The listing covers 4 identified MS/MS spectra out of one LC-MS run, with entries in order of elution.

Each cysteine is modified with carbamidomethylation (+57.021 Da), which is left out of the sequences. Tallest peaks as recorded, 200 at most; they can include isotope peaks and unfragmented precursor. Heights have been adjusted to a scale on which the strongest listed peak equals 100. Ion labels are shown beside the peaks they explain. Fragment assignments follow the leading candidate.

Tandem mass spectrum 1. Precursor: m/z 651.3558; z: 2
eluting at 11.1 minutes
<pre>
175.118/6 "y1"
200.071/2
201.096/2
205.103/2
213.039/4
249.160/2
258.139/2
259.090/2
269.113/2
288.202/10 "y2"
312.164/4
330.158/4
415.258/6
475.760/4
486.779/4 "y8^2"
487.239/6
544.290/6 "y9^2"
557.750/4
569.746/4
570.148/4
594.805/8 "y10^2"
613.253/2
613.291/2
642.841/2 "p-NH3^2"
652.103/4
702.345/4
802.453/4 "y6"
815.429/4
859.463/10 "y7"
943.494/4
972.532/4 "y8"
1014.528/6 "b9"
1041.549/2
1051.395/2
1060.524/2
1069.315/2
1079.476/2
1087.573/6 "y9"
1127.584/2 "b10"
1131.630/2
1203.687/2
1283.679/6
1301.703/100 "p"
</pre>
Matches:
1. LTDLGQEKELR	0.99
Formula: C55H96N16O20 | Theoretical neutral mass: 1300.6987 Da | Share of listed intensity explained: 65% | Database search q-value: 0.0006 | Measured neutral mass: 1300.697 Da | Order not shown by the fragments: Q6-E9

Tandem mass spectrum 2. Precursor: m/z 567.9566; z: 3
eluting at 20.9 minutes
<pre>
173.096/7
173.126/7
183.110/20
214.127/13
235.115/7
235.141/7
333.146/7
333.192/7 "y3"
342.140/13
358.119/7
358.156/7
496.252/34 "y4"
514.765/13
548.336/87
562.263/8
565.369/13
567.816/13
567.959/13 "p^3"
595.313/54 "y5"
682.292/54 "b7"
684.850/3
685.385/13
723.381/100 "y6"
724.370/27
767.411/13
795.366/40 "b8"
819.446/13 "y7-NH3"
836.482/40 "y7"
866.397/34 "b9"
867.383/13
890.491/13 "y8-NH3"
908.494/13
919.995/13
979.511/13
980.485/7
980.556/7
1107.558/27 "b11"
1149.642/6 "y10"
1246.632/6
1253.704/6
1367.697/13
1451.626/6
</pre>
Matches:
1. AHGDATEIAIQVYASR	0.99
Formula: C73H116N22O25 | Theoretical neutral mass: 1700.8482 Da | Share of listed intensity explained: 53% | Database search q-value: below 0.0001 | Measured neutral mass: 1700.848 Da | Order not shown by the fragments: A1-T6, A14-R16

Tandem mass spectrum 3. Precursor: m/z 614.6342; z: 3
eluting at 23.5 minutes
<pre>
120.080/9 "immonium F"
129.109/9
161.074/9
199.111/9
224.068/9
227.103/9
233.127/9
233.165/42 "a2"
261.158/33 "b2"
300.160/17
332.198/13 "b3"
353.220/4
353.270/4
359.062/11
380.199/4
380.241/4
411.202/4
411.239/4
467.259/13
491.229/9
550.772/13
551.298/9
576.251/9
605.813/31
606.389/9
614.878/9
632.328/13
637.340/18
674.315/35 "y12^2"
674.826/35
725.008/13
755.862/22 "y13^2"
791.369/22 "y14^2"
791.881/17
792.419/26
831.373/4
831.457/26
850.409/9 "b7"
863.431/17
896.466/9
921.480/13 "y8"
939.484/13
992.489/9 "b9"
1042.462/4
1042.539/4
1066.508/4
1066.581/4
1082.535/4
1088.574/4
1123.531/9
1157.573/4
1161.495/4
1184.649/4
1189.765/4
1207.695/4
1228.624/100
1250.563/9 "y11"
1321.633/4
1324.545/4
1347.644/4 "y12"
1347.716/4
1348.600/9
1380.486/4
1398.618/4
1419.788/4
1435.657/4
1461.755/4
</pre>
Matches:
1. FIAYPEEAAGHFSQFK	0.90
Formula: C88H120N20O24 | Theoretical neutral mass: 1840.8784 Da | Share of listed intensity explained: 27% | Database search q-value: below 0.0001 | Measured neutral mass: 1840.881 Da | Order not shown by the fragments: F1-I2, G10-K16

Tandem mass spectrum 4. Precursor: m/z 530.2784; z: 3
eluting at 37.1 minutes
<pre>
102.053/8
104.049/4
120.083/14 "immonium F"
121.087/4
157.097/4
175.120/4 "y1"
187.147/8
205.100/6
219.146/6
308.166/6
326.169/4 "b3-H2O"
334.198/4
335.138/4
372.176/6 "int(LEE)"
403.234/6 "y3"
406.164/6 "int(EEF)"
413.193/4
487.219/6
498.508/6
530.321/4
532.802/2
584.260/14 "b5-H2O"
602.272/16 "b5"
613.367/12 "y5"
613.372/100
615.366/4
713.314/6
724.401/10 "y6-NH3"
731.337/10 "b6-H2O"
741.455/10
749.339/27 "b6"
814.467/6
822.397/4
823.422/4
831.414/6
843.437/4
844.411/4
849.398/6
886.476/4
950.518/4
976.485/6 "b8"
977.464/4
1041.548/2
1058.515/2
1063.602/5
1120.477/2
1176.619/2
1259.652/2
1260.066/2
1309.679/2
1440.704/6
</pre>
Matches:
1. ETLEEFVQPLLDR	0.90
Formula: C71H113N17O24 | Theoretical neutral mass: 1587.8144 Da | Share of listed intensity explained: 34% | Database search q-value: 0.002 | Measured neutral mass: 1587.813 Da | Order not shown by the fragments: E1-E5, V7-Q8, P9-L10, L11-D12

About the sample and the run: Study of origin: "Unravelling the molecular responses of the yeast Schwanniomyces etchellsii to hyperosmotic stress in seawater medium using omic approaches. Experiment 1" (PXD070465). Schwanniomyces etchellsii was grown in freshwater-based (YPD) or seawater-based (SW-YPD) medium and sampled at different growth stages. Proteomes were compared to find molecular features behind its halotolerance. Recorded for this sample: organism: Schwanniomyces etchellsii; strain: CECT 11406; material: yeast cells. Cleavage enzyme: trypsin. Instrument used: TripleTOF 6600+.